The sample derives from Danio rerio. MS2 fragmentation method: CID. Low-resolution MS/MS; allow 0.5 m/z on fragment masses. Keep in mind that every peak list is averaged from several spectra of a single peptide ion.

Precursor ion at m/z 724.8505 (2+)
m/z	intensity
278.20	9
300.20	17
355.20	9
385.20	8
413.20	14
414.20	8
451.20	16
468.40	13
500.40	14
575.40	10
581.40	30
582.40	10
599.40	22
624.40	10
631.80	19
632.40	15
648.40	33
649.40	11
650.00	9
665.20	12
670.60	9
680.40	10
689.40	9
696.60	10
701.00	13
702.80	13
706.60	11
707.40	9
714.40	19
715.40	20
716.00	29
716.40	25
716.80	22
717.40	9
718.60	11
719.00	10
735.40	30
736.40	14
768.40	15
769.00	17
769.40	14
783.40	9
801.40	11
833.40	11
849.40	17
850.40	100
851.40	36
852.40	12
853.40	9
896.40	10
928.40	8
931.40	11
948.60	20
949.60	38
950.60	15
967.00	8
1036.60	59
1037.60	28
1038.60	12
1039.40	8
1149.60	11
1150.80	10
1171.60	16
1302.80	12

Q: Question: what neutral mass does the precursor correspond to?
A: First m/z − 1.00728, then × 2: 1447.686 Da.

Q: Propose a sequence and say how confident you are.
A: GELLSVDSPSGEMK
Confidence in the match: confident

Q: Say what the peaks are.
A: 278.20 (y2), 300.20 (b3), 413.20 (b4), 500.40 (b5), 575.40 (y11^2), 581.40 (b6-H2O), 582.40 (b6-H2O M+1), 599.40 (b6), 648.40 (y6), 649.40 (y6 M+1), 696.60 (y13^2), 714.40 (b7), 716.00 (parent-H2O^2), 735.40 (y7), 736.40 (y7 M+1), 783.40 (b8-H2O), 801.40 (b8), 833.40 (y8-NH3), 850.40 (y8), 851.40 (y8 M+1), 949.60 (y9), 950.60 (y9 M+1), 1036.60 (y10), 1037.60 (y10 M+1), 1149.60 (y11), 1171.60 (b12)

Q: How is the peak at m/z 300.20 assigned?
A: Ion b3 is the peak at m/z 300.20: the first 3 residues (GEL), charge 1+.

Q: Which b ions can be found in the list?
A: b3, b4, b5, b6, b7, b8 and b12.